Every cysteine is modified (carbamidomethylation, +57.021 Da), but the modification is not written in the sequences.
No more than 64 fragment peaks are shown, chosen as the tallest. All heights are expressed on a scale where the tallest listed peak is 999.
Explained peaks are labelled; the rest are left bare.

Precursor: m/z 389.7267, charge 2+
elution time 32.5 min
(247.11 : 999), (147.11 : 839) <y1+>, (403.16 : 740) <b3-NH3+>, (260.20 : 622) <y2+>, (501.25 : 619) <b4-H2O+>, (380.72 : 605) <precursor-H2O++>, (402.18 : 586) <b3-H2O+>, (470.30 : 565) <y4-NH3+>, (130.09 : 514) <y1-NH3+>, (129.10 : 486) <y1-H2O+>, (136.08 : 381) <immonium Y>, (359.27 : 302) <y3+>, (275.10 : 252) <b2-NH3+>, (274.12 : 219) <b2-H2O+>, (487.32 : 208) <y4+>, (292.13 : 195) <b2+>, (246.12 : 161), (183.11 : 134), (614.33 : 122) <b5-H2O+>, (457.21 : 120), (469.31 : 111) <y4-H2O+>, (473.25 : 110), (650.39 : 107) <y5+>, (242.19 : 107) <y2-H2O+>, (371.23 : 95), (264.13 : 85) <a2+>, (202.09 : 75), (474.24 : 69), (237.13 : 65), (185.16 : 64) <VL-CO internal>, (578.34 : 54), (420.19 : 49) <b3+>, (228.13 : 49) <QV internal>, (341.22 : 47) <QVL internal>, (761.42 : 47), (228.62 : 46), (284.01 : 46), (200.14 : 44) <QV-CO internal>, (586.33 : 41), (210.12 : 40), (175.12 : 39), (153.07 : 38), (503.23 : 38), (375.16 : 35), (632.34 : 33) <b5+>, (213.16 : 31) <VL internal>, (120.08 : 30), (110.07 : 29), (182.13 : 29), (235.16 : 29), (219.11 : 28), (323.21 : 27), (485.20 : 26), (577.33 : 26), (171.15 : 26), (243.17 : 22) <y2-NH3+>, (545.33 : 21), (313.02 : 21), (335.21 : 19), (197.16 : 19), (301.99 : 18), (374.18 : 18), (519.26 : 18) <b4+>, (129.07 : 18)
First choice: QYQVLK (0.99)
Modifications: none; Error: +0.5 ppm; Intensity explained: 75%; Protein's organism: Homo sapiens; Measured neutral mass: 777.439 Da; Order taken from the database: none

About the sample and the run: In terms of species, the sample is from Homo sapiens. Protease: trypsin. The experiment used HCD for fragmentation.